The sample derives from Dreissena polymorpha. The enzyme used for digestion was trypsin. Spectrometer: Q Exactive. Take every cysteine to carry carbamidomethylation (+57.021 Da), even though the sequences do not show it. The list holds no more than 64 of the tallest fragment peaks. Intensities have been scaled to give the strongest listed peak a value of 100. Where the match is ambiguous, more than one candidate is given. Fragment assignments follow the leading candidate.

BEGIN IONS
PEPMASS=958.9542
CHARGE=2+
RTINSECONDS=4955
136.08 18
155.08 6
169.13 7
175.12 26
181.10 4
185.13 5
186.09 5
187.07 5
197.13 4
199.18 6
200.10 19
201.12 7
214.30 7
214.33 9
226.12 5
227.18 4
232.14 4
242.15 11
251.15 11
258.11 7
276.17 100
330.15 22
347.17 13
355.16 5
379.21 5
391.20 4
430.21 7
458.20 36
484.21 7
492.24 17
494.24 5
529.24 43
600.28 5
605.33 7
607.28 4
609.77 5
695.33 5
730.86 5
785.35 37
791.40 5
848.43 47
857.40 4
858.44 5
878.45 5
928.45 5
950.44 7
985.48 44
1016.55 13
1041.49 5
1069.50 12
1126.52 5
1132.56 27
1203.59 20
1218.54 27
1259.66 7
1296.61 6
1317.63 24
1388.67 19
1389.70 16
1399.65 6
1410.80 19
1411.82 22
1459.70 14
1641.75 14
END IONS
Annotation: 175.12 (y1 +R), 276.17 (y2 +T), 391.20 (y3 +D), 492.24 (y4 +T), 605.33 (y5 +L), 791.40 (y6 +W), 848.43 (y7 +G), 985.48 (y8 +H), 1132.56 (y9 +F), 1203.59 (y10 +A), 1317.63 (y11 +N), 1388.67 (y12 +A), 1459.70 (y13 +A), 330.15 (b3 +(pyro)-QFA), 458.20 (b4 +Q), 529.24 (b5 +A), 600.28 (b6 +A), 785.35 (b8 +NA), 1069.50 (b10 +FH), 1126.52 (b11 +G), 1641.75 (b15), 430.21 (a4), 1041.49 (a10), 950.44 (precursor-NH3 2+), 186.09 (internal AN), 200.10 (internal AQ), 347.17 (internal FAQ)
Peptide matches:
* (pyro)-QFAQAANAFHGWLTDTR (confidence 99%)
Mods: cyclisation to pyroglutamate on the N-terminus | Elemental formula: C87H121N25O25 | Monoisotopic mass: 1915.8965 Da | Cleavages seen: 14 of 16 | Observed mass: 1915.894 Da | Order taken from the database: Q1-A3